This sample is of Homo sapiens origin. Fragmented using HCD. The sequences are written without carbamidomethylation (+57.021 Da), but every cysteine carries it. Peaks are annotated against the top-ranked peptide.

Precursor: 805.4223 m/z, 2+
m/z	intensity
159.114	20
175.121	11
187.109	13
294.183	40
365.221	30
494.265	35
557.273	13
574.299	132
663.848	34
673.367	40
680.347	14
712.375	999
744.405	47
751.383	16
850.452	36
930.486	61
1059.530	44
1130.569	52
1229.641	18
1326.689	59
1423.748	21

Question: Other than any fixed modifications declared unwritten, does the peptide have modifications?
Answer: No, nothing to report.

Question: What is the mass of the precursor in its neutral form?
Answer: Computed: 1608.830 Da. Method: (m/z − 1.00728) × 2.

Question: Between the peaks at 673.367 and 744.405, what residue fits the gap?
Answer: The match is alanine (A): gap 71.038, residue mass 71.037.

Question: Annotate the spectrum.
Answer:
175.121  y1 +R
574.299  y5
673.367  y6 +V
744.405  y7 +A
930.486  y8 +W
1059.530  y9 +E
1130.569  y10 +A
1229.641  y11 +V
1326.689  y12 +P
663.848  y12(2+)
1423.748  y13 +P
712.375  y13(2+)
187.109  b2 +SV
557.273  y5-NH3
159.114  a2
294.183  int. VPP
365.221  int. PPVA
494.265  int. PPVAE
680.347  int. PPVAEW

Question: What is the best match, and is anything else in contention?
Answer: SVPPVAEWAVPQSSR, 99%

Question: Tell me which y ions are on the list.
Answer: y1, y5, y6, y7, y8, y9, y10, y11, y12 and y13.

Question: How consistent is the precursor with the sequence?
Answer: Taking 805.4203 as the calculated m/z, the error equals +2.5 ppm.

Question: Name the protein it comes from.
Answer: Intersectin-1 (ITSN1, Q15811), residues 208 to 222.